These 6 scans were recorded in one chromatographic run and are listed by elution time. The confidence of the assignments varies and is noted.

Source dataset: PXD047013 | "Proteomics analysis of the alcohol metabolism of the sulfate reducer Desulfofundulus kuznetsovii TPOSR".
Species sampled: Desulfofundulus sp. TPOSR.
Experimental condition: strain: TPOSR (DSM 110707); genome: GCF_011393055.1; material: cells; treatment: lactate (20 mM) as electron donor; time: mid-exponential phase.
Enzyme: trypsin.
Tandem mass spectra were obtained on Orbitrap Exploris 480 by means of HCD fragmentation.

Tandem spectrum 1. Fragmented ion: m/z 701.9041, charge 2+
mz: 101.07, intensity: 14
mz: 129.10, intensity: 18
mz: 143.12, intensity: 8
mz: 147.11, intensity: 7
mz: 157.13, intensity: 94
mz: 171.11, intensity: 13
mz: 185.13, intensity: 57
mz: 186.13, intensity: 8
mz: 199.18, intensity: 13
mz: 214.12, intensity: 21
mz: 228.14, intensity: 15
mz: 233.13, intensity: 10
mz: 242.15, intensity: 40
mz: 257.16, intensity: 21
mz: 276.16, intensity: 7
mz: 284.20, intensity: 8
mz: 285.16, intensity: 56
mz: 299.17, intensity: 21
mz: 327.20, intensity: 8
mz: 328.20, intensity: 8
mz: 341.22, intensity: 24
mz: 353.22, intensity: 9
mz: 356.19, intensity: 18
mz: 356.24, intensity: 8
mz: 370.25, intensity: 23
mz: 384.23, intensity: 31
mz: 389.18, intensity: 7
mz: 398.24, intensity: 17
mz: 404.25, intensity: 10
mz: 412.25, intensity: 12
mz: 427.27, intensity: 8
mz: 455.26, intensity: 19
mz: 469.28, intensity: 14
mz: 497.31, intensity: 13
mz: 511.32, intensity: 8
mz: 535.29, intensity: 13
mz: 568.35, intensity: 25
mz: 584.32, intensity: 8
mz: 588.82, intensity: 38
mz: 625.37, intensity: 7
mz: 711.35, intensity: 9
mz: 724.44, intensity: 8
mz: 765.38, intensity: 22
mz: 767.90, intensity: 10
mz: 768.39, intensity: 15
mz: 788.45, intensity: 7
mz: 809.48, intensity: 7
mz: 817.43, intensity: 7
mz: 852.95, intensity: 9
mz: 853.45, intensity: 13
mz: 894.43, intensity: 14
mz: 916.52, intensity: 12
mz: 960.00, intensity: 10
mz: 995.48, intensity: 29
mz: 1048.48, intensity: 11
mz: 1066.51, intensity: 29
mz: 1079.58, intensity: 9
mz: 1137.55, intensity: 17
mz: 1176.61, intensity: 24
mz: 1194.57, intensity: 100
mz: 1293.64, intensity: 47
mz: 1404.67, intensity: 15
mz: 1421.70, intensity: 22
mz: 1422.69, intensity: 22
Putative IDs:
  ILPYQEQALLSK 0.90
Labelled peaks:
* 147.11 = y1
* 788.45 = y7
* 916.52 = y8
* 1079.58 = y9
* 1176.61 = y10
* 588.82 = y10²⁺
* 129.10 = y1-H2O
* 469.28 = b4-H2O
* 199.18 = a2
* 101.07 = imm. Q
Probable co-eluting peptide: LAGGVAVIQVGAATETEMKEK [z=3] - b2 185.13, b3 242.15, y2 276.16, b4 299.17, b5 398.24, y3 404.25, y4 535.29, b7 568.35, y6 765.38, y7 894.43, y8 995.48, y9 1066.51, y10 1137.55, y11 1194.57, y12 1293.64, y13 1421.70

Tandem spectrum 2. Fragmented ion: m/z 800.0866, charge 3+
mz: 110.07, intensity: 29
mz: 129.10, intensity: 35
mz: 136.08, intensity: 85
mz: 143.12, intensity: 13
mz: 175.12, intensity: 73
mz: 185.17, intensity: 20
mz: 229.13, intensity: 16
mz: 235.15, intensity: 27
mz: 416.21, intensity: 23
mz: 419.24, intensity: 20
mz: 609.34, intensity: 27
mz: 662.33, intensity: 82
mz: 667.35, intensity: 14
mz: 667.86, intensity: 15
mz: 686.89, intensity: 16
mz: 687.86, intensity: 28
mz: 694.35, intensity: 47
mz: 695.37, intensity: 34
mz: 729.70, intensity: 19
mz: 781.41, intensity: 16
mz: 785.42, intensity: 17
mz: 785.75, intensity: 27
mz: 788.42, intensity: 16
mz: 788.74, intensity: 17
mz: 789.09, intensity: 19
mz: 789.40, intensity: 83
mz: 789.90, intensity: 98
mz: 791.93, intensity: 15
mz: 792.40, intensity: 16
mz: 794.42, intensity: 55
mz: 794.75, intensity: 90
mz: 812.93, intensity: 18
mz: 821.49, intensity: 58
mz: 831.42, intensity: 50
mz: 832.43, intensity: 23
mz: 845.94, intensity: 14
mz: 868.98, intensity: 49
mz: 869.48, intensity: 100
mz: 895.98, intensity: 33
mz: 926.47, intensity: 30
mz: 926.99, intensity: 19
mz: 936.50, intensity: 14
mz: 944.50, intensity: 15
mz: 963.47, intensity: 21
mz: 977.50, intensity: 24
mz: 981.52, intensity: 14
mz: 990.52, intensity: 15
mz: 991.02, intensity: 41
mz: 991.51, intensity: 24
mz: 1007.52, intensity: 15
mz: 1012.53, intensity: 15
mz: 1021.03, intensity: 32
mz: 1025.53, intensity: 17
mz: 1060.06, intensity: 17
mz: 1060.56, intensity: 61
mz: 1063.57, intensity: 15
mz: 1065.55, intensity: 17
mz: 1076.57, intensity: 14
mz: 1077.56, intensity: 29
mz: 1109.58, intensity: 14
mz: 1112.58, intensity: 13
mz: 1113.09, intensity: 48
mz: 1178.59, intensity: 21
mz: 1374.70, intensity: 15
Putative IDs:
  YVRQDLMGITREDLVYSIAR 0.90
Labelled peaks:
* 175.12 = y1
* 609.34 = y5
* 821.49 = y7
* 936.50 = y8
* 1065.55 = y9
* 868.98 = y15²⁺
* 926.47 = y16²⁺
* 990.52 = y17²⁺
* 419.24 = b3
* 662.33 = b5
* 963.47 = b8
* 1076.57 = b9
* 667.35 = b11²⁺
* 789.40 = b13²⁺
* 845.94 = b14²⁺
* 1112.58 = b19²⁺
* 229.13 = y2-NH3
* 981.52 = y17-H2O²⁺
* 1060.06 = y18-NH3²⁺
* 1109.58 = y19-NH3²⁺
* 235.15 = a2
* 794.42 = precursor-NH3³⁺
* 136.08 = imm. Y
* 667.86 = b11²⁺ 13C
* 789.90 = b13²⁺ 13C
* 794.75 = precursor-NH3³⁺ 13C
* 869.48 = y15²⁺ 13C

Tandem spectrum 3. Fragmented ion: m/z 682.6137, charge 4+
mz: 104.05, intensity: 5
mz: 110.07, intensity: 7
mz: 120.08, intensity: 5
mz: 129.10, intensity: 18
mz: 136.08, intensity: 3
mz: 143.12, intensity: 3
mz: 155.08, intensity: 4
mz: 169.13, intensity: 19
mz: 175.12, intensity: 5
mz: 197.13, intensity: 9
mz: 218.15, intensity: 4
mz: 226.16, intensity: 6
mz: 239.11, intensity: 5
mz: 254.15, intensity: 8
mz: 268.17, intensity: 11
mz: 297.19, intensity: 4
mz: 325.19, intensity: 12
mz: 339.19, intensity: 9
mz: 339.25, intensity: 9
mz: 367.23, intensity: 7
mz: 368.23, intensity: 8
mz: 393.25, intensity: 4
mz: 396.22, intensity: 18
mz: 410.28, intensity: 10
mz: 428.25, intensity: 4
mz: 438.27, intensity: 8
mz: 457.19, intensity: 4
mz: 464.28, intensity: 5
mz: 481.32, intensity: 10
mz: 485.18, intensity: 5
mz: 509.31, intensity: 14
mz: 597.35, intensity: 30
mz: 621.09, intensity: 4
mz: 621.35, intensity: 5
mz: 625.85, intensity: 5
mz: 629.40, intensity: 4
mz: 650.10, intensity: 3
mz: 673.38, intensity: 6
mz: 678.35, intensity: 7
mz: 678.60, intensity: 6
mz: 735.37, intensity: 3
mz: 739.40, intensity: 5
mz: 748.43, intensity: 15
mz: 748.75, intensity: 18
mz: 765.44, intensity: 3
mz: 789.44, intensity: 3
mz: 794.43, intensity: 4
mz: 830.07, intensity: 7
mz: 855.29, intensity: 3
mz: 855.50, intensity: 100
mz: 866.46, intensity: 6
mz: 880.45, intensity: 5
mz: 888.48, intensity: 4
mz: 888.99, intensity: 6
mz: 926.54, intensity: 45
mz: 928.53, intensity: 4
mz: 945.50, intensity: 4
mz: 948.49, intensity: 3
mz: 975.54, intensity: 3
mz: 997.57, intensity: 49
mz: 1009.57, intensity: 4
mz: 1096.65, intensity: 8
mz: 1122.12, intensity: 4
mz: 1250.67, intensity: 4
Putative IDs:
  MDTHPEIKAQVNEILKDIGREYK 0.60
Labelled peaks:
* 765.44 = y6
* 880.45 = y7
* 739.40 = y12²⁺
* 888.48 = y15²⁺
* 1122.12 = y19²⁺
* 748.43 = y19³⁺
* 621.09 = y21⁴⁺
* 485.18 = b4
* 129.10 = y1-H2O
* 673.38 = y11-H2O²⁺
* 457.19 = a4
* 678.35 = precursor-NH3⁴⁺
* 104.05 = imm. M
* 110.07 = imm. H
* 136.08 = imm. Y
* 621.35 = y21⁴⁺ 13C
* 888.99 = y15²⁺ 13C

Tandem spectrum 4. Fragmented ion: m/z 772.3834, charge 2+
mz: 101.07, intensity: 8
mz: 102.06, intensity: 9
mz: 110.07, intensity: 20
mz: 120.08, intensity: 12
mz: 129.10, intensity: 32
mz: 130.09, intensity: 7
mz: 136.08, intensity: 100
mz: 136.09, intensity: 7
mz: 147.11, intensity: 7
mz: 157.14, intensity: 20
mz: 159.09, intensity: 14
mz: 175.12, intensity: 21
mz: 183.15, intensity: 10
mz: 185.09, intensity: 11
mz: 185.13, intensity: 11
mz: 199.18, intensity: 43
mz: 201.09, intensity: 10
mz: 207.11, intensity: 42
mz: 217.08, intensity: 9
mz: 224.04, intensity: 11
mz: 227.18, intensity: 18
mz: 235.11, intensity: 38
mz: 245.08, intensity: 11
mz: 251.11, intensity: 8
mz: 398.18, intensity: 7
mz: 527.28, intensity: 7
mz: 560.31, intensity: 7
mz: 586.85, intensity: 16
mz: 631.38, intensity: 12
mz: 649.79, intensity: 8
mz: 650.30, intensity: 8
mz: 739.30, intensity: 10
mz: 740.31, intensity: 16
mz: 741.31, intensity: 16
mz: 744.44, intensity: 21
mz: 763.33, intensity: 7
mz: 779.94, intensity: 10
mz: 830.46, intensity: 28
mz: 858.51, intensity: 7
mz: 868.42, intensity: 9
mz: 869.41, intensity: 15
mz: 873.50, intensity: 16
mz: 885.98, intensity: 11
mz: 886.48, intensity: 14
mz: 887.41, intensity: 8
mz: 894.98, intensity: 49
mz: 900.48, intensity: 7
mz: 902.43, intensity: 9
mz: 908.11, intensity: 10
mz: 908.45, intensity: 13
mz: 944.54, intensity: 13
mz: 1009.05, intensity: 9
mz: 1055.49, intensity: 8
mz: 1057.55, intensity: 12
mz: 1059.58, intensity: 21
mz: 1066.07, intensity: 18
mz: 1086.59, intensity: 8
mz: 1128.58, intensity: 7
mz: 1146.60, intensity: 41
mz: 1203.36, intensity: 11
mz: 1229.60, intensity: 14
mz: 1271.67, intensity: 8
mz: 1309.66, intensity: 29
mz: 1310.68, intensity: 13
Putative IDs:
  YAYSDAELEEILK 0.99
Labelled peaks:
* 147.11 = y1
* 631.38 = y5
* 744.44 = y6
* 873.50 = y7
* 944.54 = y8
* 1059.58 = y9
* 1146.60 = y10
* 1309.66 = y11
* 235.11 = b2
* 398.18 = b3
* 129.10 = y1-H2O
* 130.09 = y1-NH3
* 1128.58 = y10-H2O
* 207.11 = a2
* 102.06 = imm. E
* 136.08 = imm. Y

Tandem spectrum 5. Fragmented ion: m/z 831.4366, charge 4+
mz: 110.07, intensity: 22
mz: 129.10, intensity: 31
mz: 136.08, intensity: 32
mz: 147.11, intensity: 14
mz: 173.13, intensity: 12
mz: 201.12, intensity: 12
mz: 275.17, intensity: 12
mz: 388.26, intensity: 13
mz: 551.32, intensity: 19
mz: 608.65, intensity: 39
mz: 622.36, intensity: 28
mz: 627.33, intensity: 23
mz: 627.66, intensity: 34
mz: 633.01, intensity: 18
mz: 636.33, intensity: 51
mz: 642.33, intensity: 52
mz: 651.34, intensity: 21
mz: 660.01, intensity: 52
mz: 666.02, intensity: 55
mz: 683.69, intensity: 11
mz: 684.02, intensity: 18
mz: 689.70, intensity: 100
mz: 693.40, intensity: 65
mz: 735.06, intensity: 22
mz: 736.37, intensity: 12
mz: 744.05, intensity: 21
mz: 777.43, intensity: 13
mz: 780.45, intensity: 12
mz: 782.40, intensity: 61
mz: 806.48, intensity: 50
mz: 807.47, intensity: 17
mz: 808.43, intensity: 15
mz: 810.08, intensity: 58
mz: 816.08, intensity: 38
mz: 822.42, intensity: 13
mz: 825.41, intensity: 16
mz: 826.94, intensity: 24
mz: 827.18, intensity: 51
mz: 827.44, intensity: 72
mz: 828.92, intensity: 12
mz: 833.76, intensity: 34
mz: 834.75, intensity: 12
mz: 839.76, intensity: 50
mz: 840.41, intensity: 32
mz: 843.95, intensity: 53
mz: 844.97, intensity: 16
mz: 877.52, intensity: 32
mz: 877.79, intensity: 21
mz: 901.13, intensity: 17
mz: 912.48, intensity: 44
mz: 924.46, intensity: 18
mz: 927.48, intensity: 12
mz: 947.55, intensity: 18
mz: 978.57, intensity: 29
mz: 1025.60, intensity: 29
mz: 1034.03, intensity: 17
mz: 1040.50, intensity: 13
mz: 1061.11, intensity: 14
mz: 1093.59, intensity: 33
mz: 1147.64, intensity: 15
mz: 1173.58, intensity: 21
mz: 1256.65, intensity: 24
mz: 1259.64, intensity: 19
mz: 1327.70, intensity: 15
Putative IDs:
  VSDDLRLELAREAFAHTAAYDTAIAAYLQK 0.99
Labelled peaks:
* 147.11 = y1
* 275.17 = y2
* 388.26 = y3
* 551.32 = y4
* 622.36 = y5
* 693.40 = y6
* 806.48 = y7
* 877.52 = y8
* 978.57 = y9
* 1093.59 = y10
* 1256.65 = y11
* 1327.70 = y12
* 808.43 = b14²⁺
* 843.95 = b15²⁺
* 912.48 = b16²⁺
* 608.65 = b16³⁺
* 642.33 = b17³⁺
* 666.02 = b18³⁺
* 1034.03 = b19²⁺
* 689.70 = b19³⁺
* 744.05 = b20³⁺
* 782.40 = b21³⁺
* 816.08 = b22³⁺
* 839.76 = b23³⁺
* 901.13 = b25³⁺
* 129.10 = y1-H2O
* 826.94 = precursor-H2O⁴⁺
* 827.18 = precursor-NH3⁴⁺
* 110.07 = imm. H
* 136.08 = imm. Y
* 827.44 = precursor-NH3⁴⁺ 13C

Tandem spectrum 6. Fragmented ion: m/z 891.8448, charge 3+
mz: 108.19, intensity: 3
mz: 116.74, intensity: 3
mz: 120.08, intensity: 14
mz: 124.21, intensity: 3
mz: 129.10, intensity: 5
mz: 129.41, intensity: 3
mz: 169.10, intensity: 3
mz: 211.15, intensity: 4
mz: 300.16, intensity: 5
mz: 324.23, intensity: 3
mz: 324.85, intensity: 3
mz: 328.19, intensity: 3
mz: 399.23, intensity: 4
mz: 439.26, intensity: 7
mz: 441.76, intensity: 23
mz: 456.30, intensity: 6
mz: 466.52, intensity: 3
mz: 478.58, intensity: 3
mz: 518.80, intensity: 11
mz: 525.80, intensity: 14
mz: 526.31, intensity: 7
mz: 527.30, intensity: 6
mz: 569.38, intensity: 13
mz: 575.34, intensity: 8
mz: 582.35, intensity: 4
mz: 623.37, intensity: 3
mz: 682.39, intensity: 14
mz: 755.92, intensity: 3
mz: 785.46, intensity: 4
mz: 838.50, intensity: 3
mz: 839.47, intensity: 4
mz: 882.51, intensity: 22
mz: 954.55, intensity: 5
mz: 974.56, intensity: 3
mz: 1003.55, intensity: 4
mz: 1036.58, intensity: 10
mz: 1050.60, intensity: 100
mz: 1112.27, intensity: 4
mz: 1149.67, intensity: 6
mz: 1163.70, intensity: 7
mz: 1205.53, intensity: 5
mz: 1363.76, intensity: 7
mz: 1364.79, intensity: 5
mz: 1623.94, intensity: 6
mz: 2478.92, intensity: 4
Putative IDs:
  NKGVQPLLDAIVDFLPAPTDIPAIR 0.90
Labelled peaks:
* 456.30 = y4
* 569.38 = y5
* 785.46 = y7
* 882.51 = y8
* 441.76 = y8²⁺
* 1050.60 = y10
* 525.80 = y10²⁺
* 1163.70 = y11
* 582.35 = y11²⁺
* 399.23 = b4
* 527.30 = b5
* 1036.58 = b10
* 518.80 = b10²⁺
* 1149.67 = b11
* 575.34 = b11²⁺
* 1363.76 = b13
* 682.39 = b13²⁺
* 755.92 = b14²⁺
* 1623.94 = b15
* 439.26 = y4-NH3
* 169.10 = internal-PA
* 211.15 = internal-PL
* 324.23 = internal-PLL
* 328.19 = internal-IVD
* 120.08 = imm. F